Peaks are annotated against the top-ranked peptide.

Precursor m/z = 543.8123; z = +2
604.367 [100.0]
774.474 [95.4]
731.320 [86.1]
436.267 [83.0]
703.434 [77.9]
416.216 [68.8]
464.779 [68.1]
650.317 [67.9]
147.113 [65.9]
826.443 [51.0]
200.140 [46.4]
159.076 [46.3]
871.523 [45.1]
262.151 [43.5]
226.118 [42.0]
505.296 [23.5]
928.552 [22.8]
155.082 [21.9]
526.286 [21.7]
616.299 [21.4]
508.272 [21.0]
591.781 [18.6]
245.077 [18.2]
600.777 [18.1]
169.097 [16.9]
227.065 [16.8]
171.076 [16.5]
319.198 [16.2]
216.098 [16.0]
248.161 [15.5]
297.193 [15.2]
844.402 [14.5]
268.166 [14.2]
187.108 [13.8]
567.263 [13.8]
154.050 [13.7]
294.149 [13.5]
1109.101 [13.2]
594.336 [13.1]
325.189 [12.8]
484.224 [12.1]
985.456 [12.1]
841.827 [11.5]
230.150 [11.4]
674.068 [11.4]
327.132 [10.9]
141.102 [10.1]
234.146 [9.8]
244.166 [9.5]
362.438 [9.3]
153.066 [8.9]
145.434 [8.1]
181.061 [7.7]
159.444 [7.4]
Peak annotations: 141.102 -> internal PA-28; 147.113 -> y1; 155.082 -> internal GP; 159.076 -> b2; 169.097 -> internal PA; 216.098 -> b3; 226.118 -> internal AGP; 230.150 -> y2-18; 248.161 -> y2; 268.166 -> internal PAV; 319.198 -> y3; 325.189 -> internal GPAV; 436.267 -> y8(2+); 464.779 -> y9(2+); 505.296 -> y4; 604.367 -> y5; 703.434 -> y6; 774.474 -> y7; 871.523 -> y8; 928.552 -> y9
Candidate sequences: {"SAGPAVVK[+58.0055]ATK": "moderate, 75%", "none of these": "very low, 25%"}
Neutral mass: 1085.610 Da

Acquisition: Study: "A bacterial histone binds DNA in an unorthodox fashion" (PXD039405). Sample conditions: organism: Bdellovibrio bacteriovorus; material: cells; extract: whole cell extract; method: Q Exactive, HCD, 120 min gradient. Proteins were subjected to digestion with trypsin. The method of fragmentation was HCD.